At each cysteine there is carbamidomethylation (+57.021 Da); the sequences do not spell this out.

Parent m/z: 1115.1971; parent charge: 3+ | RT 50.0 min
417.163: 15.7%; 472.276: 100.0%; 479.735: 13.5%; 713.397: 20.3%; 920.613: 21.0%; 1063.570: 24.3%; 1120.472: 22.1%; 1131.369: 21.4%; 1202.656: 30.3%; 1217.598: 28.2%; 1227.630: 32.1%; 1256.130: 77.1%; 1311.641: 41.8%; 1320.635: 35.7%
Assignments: y4 at 472.276, y11 at 1202.656, y22^2 at 1227.630, y23^2 +G at 1256.130, y24^2 +E at 1320.635, b4 at 417.163, y24-H2O^2 at 1311.641
Proposed sequence: AESETGEEGPMVTESDIQ(+0.98)HIVSSWTGIPVEK [25%] / AESETGEEGPMVTESDIQHIVSSWTGIPVEK picked at isotope +1 [25%]
The extra dalton could be deamidation or an isotope peak.
Neutral mass: 3342.569 Da

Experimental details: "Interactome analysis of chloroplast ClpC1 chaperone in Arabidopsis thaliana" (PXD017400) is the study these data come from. Origin (species): Arabidopsis thaliana. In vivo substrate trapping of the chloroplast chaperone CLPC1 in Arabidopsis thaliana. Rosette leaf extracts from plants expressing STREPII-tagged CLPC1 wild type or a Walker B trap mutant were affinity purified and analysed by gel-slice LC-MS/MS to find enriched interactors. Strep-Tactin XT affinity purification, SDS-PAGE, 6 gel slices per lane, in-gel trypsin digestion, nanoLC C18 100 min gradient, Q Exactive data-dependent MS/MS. The digestion used trypsin. Instrument = Q Exactive.